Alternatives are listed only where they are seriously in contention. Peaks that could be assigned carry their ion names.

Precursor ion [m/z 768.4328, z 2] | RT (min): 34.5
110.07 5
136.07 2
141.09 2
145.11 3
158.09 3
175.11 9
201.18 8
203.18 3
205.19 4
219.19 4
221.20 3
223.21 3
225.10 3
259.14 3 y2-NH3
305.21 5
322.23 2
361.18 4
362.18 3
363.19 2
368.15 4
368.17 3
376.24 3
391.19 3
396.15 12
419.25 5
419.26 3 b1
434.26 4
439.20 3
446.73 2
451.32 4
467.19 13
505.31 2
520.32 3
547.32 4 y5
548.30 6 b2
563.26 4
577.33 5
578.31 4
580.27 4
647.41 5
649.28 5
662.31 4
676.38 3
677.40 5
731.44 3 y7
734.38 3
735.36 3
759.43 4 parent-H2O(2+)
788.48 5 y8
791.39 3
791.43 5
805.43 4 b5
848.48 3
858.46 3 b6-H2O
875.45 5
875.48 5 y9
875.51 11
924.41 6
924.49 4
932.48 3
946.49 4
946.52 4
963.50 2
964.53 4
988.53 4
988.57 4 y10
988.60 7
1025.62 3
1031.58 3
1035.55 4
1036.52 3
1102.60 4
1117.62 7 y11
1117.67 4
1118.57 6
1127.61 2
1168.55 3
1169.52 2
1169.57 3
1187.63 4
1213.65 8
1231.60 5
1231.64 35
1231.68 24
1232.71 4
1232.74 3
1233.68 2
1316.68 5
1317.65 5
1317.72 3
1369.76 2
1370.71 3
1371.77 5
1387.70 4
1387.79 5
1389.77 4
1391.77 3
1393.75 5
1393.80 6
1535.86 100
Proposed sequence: [iTRAQ8plex]-NELSGALTGLTR
Probability correct: 0.90
PTMs: an iTRAQ 8-plex tag on the N-terminus | Chemical formula: C58[13C]7H114N19[15N]O22 | Explained intensity: 9% | Bonds covered: 6 of 11 | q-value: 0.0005 | Species: Felis catus | Observed mass: 1534.851 Da | Order not shown by the fragments: A6-L7, T8-R12

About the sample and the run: Taxonomy: Felis catus. Sample conditions: time: 7 days post-infection. Proteins were cut into peptides with trypsin. Measured on TripleTOF 5600.